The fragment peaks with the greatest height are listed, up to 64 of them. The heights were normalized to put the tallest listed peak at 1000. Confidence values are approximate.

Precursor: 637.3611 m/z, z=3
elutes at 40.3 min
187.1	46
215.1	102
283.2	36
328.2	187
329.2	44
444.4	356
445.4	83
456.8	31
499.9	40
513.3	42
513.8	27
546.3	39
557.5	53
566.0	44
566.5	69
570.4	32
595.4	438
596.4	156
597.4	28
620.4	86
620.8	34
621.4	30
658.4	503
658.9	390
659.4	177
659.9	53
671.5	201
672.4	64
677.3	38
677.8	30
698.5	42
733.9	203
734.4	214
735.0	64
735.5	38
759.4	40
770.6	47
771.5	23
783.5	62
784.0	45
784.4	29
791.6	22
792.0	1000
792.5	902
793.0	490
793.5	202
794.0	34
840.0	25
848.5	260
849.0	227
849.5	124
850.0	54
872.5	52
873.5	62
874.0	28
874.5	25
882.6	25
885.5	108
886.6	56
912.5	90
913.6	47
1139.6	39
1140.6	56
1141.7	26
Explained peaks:
* 444.4 = y4
* 557.5 = y5 +L
* 671.5 = y6 +N
* 770.6 = y7 +V
* 885.5 = y8 +D
* 499.9 = y9++ +L
* 658.4 = y12++ +PGY
* 792.0 = y15++ +PAV
* 848.5 = y16++ +L
* 215.1 = b2 +DV
* 328.2 = b3 +L
* 595.4 = b6 +PAV
* 912.5 = b9 +PGY
* 456.8 = b9++
* 513.3 = b10++ +L
* 1140.6 = b11 +D
* 620.4 = b12++ +V
* 677.3 = b13++ +N
* 733.9 = b14++ +L
* 882.6 = b17++ +PSL
* 873.5 = b17-H2O++
* 187.1 = a2
* 445.4 = y4 isotope
* 596.4 = b6 isotope
* 672.4 = y6 isotope
* 771.5 = y7 isotope
* 886.6 = y8 isotope
* 913.6 = b9 isotope
* 1141.7 = b11 isotope
Proposed sequence: DVLPAVPGYLDVNLPSLK
ID confidence: 0.99
PTMs: none; Elemental formula: C89H144N20O26; Calculated mass: 1909.0561 Da; Precursor mass error: +2.8 ppm; Intensity explained: 54%; Protein's organism: Bifidobacterium longum; Precursor neutral mass: 1909.061 Da

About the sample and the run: Species listed for the study: Bifidobacterium longum subsp. infantis and Bifidobacterium longum subsp. infantis ATCC 15697 = JCM 1222 = DSM 20088. The study tests whether Bifidobacterium longum subsp. infantis can use the nitrogen in N-acetylglucosamine (NAG), an amino sugar residue of human milk oligosaccharides, as a nitrogen source. The type strain was grown in modified MRS with complex nitrogen, L-cysteine only, or L-cysteine plus NAG, in triplicate. Some cultures carried 15N-labeled NAG or 15N-labeled L-cysteine so that incorporation into the proteome could be tracked and compared. The proteins had been digested by trypsin. Data were collected on Orbitrap Fusion. Low-resolution MS/MS; allow 0.5 m/z on fragment masses.